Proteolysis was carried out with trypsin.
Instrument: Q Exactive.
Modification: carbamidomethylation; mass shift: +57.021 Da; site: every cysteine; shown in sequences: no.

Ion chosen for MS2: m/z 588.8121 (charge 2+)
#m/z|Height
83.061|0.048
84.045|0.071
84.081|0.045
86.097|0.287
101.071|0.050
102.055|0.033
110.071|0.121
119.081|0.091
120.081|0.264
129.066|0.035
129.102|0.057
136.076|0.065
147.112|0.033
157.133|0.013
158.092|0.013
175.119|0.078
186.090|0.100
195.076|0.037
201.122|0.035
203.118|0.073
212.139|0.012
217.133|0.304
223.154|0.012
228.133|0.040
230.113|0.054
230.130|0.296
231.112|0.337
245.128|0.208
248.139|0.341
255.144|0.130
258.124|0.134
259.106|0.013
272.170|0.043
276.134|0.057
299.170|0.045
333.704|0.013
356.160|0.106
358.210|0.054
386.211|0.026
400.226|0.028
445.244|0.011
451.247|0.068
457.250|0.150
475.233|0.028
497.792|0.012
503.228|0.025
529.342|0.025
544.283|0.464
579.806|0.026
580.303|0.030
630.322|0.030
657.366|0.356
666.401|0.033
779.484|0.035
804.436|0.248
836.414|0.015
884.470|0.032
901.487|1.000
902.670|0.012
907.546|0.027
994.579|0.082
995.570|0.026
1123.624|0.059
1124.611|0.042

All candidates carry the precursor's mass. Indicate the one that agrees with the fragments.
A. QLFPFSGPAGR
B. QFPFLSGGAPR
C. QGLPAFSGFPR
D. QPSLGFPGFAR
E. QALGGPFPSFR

QFPFLSGGAPR, choice B. Matched b and y ions stand at 4 for A, 10 for B, 4 for C, 2 for D and 1 for E.

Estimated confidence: 0.99
Fragment matches:
84.05,immonium Q-17
86.10,immonium L/I
101.07,a(1)
120.08,immonium F
129.07,internal GA
158.09,y(1)-17
175.12,y(1)
201.12,internal LS
217.13,internal FP-28
245.13,internal FP
248.14,a(2)
255.14,y(2)-17
258.12,b(2)-18
259.11,b(2)-17
272.17,y(2)
276.13,b(2)
356.16,b(3)-17
358.21,internal PFL
400.23,y(4)
445.24,internal PFLS
451.25,y(9)(2+)
457.25,y(5)
503.23,b(4)-17
544.28,y(6)
579.81,p-18(2+)
580.30,p-17(2+)
657.37,y(7)
804.44,y(8)
901.49,y(9)